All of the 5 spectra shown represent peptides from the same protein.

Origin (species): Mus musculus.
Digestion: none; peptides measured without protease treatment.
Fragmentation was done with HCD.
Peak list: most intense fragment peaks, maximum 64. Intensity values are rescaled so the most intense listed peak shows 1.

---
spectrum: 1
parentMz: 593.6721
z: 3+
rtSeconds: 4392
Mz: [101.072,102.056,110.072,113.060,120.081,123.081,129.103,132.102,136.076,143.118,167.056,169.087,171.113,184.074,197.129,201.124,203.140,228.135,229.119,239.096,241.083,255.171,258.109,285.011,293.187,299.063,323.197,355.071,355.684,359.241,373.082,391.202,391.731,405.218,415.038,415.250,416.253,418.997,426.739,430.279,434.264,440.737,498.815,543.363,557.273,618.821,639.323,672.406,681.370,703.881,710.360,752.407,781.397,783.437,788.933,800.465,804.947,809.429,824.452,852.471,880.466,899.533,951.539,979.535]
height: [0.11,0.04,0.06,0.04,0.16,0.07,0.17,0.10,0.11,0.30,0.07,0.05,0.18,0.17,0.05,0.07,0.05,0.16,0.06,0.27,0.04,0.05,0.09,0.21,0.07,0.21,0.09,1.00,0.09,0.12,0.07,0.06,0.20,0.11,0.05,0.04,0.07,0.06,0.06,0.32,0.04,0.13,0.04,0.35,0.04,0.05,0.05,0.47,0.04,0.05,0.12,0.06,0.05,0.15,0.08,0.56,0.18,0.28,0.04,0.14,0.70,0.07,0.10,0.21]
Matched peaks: 132.102 (y1 +L), 203.140 (y2 +A), 359.241 (y3 +R), 430.279 (y4 +A), 543.363 (y5 +L), 672.406 (y6 +E), 800.465 (y7 +Q), 899.533 (y8 +V), 804.947 (y16^2), 171.113 (b2 +AV), 681.370 (b7), 752.407 (b8 +A), 809.429 (b9 +G), 405.218 (b9^2), 880.466 (b10 +A), 440.737 (b10^2), 979.535 (b11 +V), 618.821 (b13^2 +QE), 788.933 (b16^2 +LAR), 824.452 (b17^2 +A), 783.437 (y7-NH3), 391.731 (y7-H2O^2), 143.118 (a2), 852.471 (a10), 951.539 (a11), 197.129 (internal VP), 228.135 (internal VQ), 258.109 (internal QE), 101.072 (immonium Q), 102.056 (immonium E)
Peptide call: AVPRGEAAGAVQELARAL
Reliability: very strong

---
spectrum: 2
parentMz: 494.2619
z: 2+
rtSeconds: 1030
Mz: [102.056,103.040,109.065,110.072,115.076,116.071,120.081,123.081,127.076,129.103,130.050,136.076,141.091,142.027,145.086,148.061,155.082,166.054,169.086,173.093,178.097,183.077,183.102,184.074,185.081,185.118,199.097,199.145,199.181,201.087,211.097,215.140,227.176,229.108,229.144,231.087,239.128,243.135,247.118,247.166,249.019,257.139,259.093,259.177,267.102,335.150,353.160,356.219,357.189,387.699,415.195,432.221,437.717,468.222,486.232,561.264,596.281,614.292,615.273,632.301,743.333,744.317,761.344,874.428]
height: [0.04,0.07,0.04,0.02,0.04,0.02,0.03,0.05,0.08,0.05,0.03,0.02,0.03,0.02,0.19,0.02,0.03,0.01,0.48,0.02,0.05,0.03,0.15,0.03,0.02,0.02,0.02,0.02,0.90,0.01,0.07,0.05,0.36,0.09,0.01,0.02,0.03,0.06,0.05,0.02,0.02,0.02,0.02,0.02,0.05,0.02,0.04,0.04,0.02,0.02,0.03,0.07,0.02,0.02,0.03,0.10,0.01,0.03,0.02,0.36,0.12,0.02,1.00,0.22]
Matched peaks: 148.061 (y1 +E), 432.221 (y3 +RQ), 561.264 (y4 +E), 632.301 (y5 +A), 761.344 (y6 +E), 874.428 (y7 +L), 437.717 (y7^2), 227.176 (b2 +LL), 356.219 (b3 +E), 130.050 (y1-H2O), 259.093 (y2-NH3), 415.195 (y3-NH3), 614.292 (y5-H2O), 615.273 (y5-NH3), 743.333 (y6-H2O), 744.317 (y6-NH3), 199.181 (a2), 173.093 (internal EA-CO), 183.077 (internal EA-H2O), 201.087 (internal EA), 215.140 (internal LE-CO), 243.135 (internal LE), 357.189 (internal AER), 486.232 (internal EAER), 102.056 (immonium E)
Peptide call: LLEAERQE
Reliability: very strong

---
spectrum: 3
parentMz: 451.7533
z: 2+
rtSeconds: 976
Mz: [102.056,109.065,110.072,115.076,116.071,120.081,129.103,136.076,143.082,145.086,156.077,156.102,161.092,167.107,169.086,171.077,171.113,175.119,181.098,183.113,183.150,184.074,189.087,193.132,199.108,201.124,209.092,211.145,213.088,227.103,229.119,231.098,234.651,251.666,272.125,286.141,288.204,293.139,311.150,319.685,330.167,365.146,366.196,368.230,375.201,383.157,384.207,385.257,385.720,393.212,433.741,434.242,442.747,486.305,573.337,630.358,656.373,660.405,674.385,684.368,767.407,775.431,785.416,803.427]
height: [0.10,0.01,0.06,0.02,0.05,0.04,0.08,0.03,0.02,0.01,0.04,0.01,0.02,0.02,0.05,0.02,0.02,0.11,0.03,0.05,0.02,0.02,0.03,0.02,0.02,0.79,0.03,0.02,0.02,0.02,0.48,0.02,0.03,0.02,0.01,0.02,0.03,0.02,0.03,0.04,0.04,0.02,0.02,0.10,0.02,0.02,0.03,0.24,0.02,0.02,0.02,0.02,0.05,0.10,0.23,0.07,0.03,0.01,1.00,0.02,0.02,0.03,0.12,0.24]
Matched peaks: 175.119 (y1 +R), 288.204 (y2 +L), 385.257 (y3 +P), 486.305 (y4 +T), 573.337 (y5 +S), 674.385 (y6 +T), 803.427 (y7 +E), 229.119 (b2 +VE), 330.167 (b3 +T), 368.230 (y3-NH3), 234.651 (y4-H2O^2), 656.373 (y6-H2O), 785.416 (y7-H2O), 393.212 (y7-H2O^2), 201.124 (a2), 442.747 (prec-H2O^2), 161.092 (internal TS-CO), 171.077 (internal TS-H2O), 171.113 (internal TP-CO), 181.098 (internal TP-H2O), 183.150 (internal PL-CO), 189.087 (internal TS), 199.108 (internal TP), 211.145 (internal PL), 213.088 (internal ET-H2O), 231.098 (internal ET), 286.141 (internal STP), 102.056 (immonium E)
Peptide call: VETSTPLR
Reliability: very strong

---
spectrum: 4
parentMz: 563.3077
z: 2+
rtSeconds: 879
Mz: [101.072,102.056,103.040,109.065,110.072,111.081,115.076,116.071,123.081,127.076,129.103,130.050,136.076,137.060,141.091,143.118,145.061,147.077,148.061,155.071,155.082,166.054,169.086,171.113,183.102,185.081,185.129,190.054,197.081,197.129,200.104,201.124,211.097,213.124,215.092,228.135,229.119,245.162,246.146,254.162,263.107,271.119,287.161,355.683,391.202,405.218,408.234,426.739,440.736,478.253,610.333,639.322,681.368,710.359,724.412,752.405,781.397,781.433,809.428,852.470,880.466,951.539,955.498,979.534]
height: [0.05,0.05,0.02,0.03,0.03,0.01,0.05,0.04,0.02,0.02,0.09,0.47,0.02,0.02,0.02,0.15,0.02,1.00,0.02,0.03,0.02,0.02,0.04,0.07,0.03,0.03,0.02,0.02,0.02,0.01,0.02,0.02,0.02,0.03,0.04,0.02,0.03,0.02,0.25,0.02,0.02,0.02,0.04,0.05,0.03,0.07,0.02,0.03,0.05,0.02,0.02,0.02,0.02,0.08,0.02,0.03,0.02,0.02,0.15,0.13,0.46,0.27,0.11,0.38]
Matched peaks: 147.077 (y1 +Q), 246.146 (y2 +V), 955.498 (y10), 478.253 (y10^2), 171.113 (b2 +AV), 610.333 (b6), 681.368 (b7 +A), 752.405 (b8 +A), 809.428 (b9 +G), 405.218 (b9^2), 880.466 (b10 +A), 440.736 (b10^2), 979.534 (b11 +V), 130.050 (y1-NH3), 228.135 (y2-H2O), 229.119 (y2-NH3), 143.118 (a2), 724.412 (a8), 781.433 (a9), 852.470 (a10), 951.539 (a11), 197.129 (internal VP), 200.104 (internal AAG), 254.162 (internal PR), 101.072 (immonium Q), 102.056 (immonium E)
Peptide call: AVPRGEAAGAVQ
Reliability: very strong

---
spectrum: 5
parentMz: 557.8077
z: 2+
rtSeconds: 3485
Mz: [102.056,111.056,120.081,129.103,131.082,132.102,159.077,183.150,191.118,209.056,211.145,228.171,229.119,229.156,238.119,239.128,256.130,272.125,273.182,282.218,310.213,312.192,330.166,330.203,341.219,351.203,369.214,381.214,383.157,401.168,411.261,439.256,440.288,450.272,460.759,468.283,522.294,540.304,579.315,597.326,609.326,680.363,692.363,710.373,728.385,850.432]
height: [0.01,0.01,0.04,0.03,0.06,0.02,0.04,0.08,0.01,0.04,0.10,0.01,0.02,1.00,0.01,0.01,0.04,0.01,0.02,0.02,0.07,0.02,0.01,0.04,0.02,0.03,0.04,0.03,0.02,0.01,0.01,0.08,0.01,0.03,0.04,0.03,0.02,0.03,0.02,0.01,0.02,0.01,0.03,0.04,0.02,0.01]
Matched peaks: 132.102 (y1 +L), 229.156 (y2 +P), 330.203 (y3 +T), 159.077 (b2 +SA), 256.130 (b3 +P), 369.214 (b4 +L), 468.283 (b5 +V), 597.326 (b6 +E), 211.145 (y2-H2O), 312.192 (y3-H2O), 728.385 (y7-H2O), 238.119 (b3-H2O), 351.203 (b4-H2O), 450.272 (b5-H2O), 579.315 (b6-H2O), 680.363 (b7-H2O), 131.082 (a2), 341.219 (a4), 440.288 (a5), 229.119 (internal VE), 310.213 (internal PLV), 330.166 (internal VET), 439.256 (internal PLVE), 540.304 (internal PLVET), 102.056 (immonium E)
Peptide call: SAPLVETSTPL
Reliability: very strong

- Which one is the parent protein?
  ProSAAS (Pcsk1n, Q9QXV0).

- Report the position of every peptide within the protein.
  SAPLVETSTPL (47-57), VETSTPLR (51-58), AVPRGEAAGAVQ (62-73), AVPRGEAAGAVQELARAL (62-79), LLEAERQE (82-89).

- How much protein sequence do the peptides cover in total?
  That is 38 of 258 residues, so 15%.